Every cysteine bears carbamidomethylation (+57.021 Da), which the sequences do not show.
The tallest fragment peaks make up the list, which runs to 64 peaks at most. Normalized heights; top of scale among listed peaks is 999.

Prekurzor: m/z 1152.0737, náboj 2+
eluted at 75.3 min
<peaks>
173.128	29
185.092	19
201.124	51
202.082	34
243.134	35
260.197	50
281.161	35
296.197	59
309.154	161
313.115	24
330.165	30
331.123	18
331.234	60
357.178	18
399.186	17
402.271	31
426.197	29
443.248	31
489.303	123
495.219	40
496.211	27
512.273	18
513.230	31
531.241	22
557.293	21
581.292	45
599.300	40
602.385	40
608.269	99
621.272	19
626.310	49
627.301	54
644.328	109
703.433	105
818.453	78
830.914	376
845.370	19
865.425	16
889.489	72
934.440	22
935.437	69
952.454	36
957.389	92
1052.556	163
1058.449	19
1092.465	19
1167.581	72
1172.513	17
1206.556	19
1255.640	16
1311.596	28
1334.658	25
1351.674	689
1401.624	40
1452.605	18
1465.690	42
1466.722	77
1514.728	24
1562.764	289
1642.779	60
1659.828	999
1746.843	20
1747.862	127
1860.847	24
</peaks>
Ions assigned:
  260.197 y2 +IK
  331.234 y3 +A
  402.271 y4 +A
  489.303 y5 +S
  602.385 y6 +L
  703.433 y7 +T
  818.453 y8 +D
  889.489 y9 +A
  1052.556 y10 +Y
  1167.581 y11 +D
  1351.674 y13 +PS
  1465.690 y14 +N
  1562.764 y15 +P
  1659.828 y16 +P
  1746.843 y17 +S
  201.124 b2 +LS
  443.248 b4 +LE
  557.293 b5 +N
  644.328 b6 +S
  1334.658 y13-NH3
  1642.779 y16-NH3
  865.425 y17-NH3++
  296.197 b3-H2O
  626.310 b6-H2O
  627.301 b6-NH3
  935.437 b9-NH3
  173.128 a2
  185.092 int. SP
  202.082 int. NS
  243.134 int. LE
  309.154 int. PPN
  313.115 int. ENS-H2O
  330.165 int. SLE
  331.123 int. ENS
  357.178 int. LEN
  608.269 int. PPNPSD
Possible sequences:
1. LSLENSPPNPSDYADTLSAAIK, 99%
Calculated monoisotopic mass: 2302.1329 Da
Share of listed intensity explained: 75%
Cleavages seen: 17 of 21
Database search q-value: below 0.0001
Taxon: Sordaria macrospora
Observed mass: 2302.133 Da

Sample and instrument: This one is from Sordaria macrospora. Conditions of this sample: strain: R19027 (wild type); genotype: wild type; genome: PRJNA391581; material: mycelium; time: 7 days; medium: BMM liquid medium; method: trypsin digestion, pH 8. Protein digestion was performed with trypsin.